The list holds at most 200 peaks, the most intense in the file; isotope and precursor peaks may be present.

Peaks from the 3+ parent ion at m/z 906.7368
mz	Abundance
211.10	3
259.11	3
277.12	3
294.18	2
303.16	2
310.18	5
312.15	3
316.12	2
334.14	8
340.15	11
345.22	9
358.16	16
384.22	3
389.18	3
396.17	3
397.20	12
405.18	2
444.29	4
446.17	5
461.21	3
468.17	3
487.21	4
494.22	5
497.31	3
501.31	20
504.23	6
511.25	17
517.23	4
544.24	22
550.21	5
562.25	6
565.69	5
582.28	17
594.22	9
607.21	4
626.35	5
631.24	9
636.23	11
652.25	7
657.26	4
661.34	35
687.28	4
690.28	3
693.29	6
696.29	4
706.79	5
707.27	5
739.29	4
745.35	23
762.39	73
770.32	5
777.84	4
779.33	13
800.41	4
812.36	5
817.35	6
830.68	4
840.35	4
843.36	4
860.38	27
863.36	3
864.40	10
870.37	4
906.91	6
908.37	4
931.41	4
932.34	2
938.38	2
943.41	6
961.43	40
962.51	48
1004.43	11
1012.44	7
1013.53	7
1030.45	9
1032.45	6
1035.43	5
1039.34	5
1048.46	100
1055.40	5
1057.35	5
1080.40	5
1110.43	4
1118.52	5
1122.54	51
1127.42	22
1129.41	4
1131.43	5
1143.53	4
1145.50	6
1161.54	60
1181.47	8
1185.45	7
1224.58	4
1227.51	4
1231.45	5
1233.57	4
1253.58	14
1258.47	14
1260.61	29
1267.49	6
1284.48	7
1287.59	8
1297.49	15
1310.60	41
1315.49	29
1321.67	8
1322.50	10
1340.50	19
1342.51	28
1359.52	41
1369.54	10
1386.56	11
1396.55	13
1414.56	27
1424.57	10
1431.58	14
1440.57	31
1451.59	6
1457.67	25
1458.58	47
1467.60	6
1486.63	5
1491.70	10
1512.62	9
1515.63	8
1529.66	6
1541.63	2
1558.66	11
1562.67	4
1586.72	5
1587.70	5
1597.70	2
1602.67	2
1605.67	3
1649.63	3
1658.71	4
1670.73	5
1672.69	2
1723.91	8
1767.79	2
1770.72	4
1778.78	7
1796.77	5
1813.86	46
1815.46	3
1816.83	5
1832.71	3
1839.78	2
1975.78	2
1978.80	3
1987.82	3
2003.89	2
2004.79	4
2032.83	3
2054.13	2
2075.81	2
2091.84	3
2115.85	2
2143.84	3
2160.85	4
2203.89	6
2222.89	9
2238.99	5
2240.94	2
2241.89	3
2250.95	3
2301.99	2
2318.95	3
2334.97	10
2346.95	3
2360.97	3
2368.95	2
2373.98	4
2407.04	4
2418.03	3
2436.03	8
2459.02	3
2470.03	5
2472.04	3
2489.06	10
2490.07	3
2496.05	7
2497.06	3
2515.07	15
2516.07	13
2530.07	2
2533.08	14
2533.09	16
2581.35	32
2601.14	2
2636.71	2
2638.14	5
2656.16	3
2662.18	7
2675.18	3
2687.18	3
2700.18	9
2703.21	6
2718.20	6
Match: GKPTLESSSDAM[+15.9949]TVVLSTDYANSYK plus a calcium ion in place of two protons (+37.947 Da), site not determined
Probability: 75%
Could also be: GKP[+15.9949]TLESSSDAMTVVLSTDYANSYK with a calcium ion in place of two protons (+37.947 Da) (unlocalised) [15%]
Source protein: CUB and zona pellucida-like domain-containing protein 1 (Cuzd1, P70412) | Residues: 232-256 | Observed mass: 2717.189 Da
Marked peaks (best match): 310.18 -> y2+; 384.22 -> b4+; 397.20 -> y3+; 494.22 -> y4-NH3+; 497.31 -> b5+; 511.25 -> y4+; 582.28 -> y5+; 626.35 -> b6+; 745.35 -> y6+; 779.33 -> b15++; 800.41 -> b8+; 843.36 -> y7-NH3+; 860.38 -> y7+; 943.41 -> y8-H2O+; 961.43 -> y8+; 1030.45 -> y9-H2O+; 1048.46 -> y9+; 1143.53 -> y10-H2O+; 1161.54 -> y10+; 1258.47 -> b12+; 1260.61 -> y11+; 1342.51 -> b13-NH3+; 1359.52 -> b13+; 1440.57 -> b14-H2O+; 1458.58 -> b14+; 1670.73 -> b16+; 1987.82 -> y18-H2O+; 2075.81 -> y19-NH3+; 2203.89 -> y20-H2O+; 2334.97 -> y21+; 2418.03 -> y22-H2O+; 2436.03 -> y22+; 2515.07 -> y23-H2O+; 2516.07 -> y23-H2O+ isotope; 2533.09 -> y23+; 2718.20 -> precursor+

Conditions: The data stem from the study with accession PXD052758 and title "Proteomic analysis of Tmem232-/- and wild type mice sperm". Sample source (organism): Mus musculus. The sample: material: sperm from caudal epididymis; time: 8 weeks old; multiplexed genotypes: Tmem232 knockout and wild type. The protease used was trypsin. Analysis was carried out on timsTOF Pro. Charge deconvolution was applied to those fragments whose charge was readable.